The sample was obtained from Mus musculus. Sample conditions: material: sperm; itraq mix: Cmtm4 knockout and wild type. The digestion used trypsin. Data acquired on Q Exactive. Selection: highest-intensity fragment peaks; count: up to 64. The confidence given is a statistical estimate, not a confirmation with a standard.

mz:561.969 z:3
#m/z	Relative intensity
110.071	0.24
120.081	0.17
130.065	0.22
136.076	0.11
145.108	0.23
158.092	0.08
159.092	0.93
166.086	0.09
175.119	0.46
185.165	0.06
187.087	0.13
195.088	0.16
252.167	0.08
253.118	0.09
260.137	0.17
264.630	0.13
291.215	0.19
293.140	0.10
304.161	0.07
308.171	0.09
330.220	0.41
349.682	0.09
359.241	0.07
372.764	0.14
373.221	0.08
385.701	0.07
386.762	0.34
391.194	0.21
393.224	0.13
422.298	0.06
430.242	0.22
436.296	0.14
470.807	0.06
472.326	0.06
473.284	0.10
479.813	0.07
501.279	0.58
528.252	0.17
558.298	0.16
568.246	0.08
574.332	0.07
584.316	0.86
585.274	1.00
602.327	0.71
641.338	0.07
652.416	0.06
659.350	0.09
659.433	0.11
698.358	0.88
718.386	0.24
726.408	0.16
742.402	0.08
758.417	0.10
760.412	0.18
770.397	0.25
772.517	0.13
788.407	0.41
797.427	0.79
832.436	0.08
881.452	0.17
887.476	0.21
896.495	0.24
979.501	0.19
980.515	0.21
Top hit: (itraq4)-DLGATWVVLGHSER (very strong)
PTMs: an iTRAQ 4-plex tag on the N-terminus
Chemical formula: C72[13C]3H118N21[15N]O22
Calculated mass: 1682.8862 Da
Explained intensity: 68%
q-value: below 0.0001
Organism: Mus musculus
Residues whose order the peaks leave open: none
Fragment annotation:
  585.274 y5
  159.092 imm. W
  698.358 y6
  584.316 b5-H2O
  797.427 y7
  602.327 b5
  501.279 b4
  175.119 y1
  788.407 b6
  770.397 b6-H2O
  110.071 imm. H
  896.495 y8
  145.108 cleaved tag
  430.242 b3
  887.476 b7
  391.194 y3
  760.412 a6
  260.137 b1
  528.252 y4
  195.088 internal GH
  264.630 y4^2+
  293.140 y5^2+
  473.284 a4
  349.682 y6^2+
  308.171 internal LGH
  568.246 y5-NH3
  373.221 b2
  158.092 y1-NH3
  304.161 y2
  574.332 a5